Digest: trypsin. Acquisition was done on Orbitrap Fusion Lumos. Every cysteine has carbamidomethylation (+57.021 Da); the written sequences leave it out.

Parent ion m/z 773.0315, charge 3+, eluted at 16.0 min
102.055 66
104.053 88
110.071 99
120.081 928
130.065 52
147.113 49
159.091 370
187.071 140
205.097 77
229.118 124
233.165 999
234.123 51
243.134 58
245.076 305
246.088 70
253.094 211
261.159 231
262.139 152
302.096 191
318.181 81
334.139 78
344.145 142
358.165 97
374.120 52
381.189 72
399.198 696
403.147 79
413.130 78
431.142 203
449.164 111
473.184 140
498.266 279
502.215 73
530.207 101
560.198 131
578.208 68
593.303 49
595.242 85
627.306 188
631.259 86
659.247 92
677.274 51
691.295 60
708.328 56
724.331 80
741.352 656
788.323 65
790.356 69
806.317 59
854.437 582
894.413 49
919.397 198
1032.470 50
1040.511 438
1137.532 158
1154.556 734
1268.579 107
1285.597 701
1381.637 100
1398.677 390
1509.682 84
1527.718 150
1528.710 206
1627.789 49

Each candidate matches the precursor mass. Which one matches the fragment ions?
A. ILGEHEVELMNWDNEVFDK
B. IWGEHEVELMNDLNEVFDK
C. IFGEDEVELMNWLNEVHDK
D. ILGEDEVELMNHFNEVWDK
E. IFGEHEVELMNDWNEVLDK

The answer is C, IFGEDEVELMNWLNEVHDK.

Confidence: almost certain, 99%
Fragment assignments: 102.055 = imm. E; 104.053 = imm. M; 110.071 = imm. H; 120.081 = imm. F; 147.113 = y1; 159.091 = imm. W; 187.071 = int(GE); 205.097 = int(FG); 229.118 = int(EV); 233.165 = a2; 243.134 = int(EL); 245.076 = int(ED); 246.088 = int(MN); 253.094 = int(HD); 261.159 = b2; 262.139 = y2; 302.096 = int(GED); 318.181 = b3; 334.139 = int(FGE); 344.145 = int(DEV); 374.120 = int(EDE); 381.189 = y3-H2O; 399.198 = y3; 431.142 = int(GEDE); 449.164 = int(FGED); 473.184 = int(EDEV); 498.266 = y4; 627.306 = y5; 691.295 = b6; 724.331 = y6-NH3; 741.352 = y6; 790.356 = b7; 854.437 = y7; 919.397 = b8; 1040.511 = y8; 1137.532 = y9-NH3; 1154.556 = y9; 1268.579 = y10-NH3; 1285.597 = y10; 1381.637 = y11-NH3; 1398.677 = y11; 1527.718 = y12; 1528.710 = y12 isotope